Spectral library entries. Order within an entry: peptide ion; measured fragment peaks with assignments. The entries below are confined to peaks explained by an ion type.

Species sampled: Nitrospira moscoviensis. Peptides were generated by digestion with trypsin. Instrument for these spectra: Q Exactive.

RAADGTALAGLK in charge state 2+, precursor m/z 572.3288
84.082;27% = imm K-NH3
86.097;100% = imm L/I
101.072;5% = AG-CO internal
112.088;5% = imm R-NH3
129.066;3% = AG internal
129.103;47% = y1-H2O
129.112;4% = a1
130.087;25% = y1-NH3
147.113;48% = y1
159.077;5% = GT internal
242.189;4% = y2-H2O
260.197;8% = y2
317.220;19% = y3
378.704;6% = b8^2+
388.256;13% = y4
414.210;17% = b4
563.814;5% = parent-NH3^2+
643.318;23% = b7
728.402;8% = a8
756.401;8% = b8
827.444;5% = b9
884.463;25% = b10
969.537;11% = y11-H2O
997.538;7% = b11
How sure: very strong

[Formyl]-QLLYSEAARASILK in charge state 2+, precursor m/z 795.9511
129.066;2% = a1
129.103;21% = y1-H2O
130.087;15% = y1-NH3
136.076;13% = imm Y
147.113;21% = y1
157.061;5% = b1
201.124;2% = SI internal
242.150;22% = a2
242.187;3% = y2-H2O
252.134;3% = b2-H2O
260.197;14% = y2
270.145;100% = b2
355.235;7% = a3
365.219;2% = b3-H2O
373.282;2% = y3
383.230;27% = b3
523.304;2% = y10^2+
531.356;2% = y5
546.294;3% = b4
604.836;4% = y11^2+
661.379;3% = y12^2+
687.455;2% = y6
786.943;2% = parent-H2O^2+
787.443;2% = parent-NH3^2+
829.529;10% = y8
958.572;7% = y9
1027.591;2% = y10-H2O
1028.575;4% = y10-NH3
1045.601;34% = y10
1060.554;2% = b9
1190.656;4% = y11-H2O
1200.611;3% = b11-H2O
1208.666;34% = y11
1218.623;6% = b11
1303.712;10% = a12
1321.751;7% = y12
1331.693;7% = b12
1444.793;4% = b13
How sure: strong